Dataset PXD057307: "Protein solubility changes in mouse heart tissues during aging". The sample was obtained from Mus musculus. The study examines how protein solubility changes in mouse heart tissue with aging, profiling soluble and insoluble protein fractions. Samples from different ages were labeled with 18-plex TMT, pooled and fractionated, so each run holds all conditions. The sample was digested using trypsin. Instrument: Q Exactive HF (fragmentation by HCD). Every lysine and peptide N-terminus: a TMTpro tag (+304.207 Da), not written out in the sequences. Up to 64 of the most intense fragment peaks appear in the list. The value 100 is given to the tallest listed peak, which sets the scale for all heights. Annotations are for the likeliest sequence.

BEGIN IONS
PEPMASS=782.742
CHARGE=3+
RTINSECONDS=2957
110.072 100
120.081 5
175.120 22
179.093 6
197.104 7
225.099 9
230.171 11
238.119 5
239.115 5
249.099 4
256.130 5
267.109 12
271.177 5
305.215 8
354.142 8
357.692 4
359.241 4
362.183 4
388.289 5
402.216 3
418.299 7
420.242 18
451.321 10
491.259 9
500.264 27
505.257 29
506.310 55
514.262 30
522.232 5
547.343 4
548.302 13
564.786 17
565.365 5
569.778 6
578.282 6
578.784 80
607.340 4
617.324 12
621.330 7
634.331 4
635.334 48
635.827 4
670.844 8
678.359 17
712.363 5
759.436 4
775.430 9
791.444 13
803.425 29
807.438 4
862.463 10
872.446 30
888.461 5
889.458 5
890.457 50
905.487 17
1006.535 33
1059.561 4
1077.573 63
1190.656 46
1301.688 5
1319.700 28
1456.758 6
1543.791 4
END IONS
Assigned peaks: imm(H) (110.072), imm(F) (120.081), y1 (175.120), internal SH-CO (197.104), internal SH (225.099), internal SPA-H2O (238.119), internal HE-CO (239.115), internal HE-H2O (249.099), internal SPA (256.130), internal HE (267.109), y2-NH3 (271.177), intact tag (305.215), internal SHE (354.142), y3 (359.241), b1 (420.242), b7-H2O^2 (505.257), y4 (506.310), b7^2 (514.262), internal PASHE (522.232), b2 (548.302), b8-H2O^2 (569.778), b8^2 (578.784), a3 (607.340), b3-H2O (617.324), b3 (635.334), b10^2 (670.844), y6 (678.359), b11-H2O^2 (712.363), a5 (775.430), y7 (791.444), b5 (803.425), a6 (862.463), b6-H2O (872.446), y8-NH3 (888.461), y8-NH3 13C (889.458), b6 (890.457), y8 (905.487), y9 (1006.535), y10-H2O (1059.561), y10 (1077.573), y11 (1190.656), y12-H2O (1301.688), y12 (1319.700), y13 (1456.758), y14 (1543.791)
Proposed peptide: DQSPASHEIATNLGDFALR
Chance of being right: 50%
Next best: DQSPASHEIATNLGDFAIR, probability 50%
These differ only by I and L, which have the same mass.
Precursor neutral mass: 2345.204 Da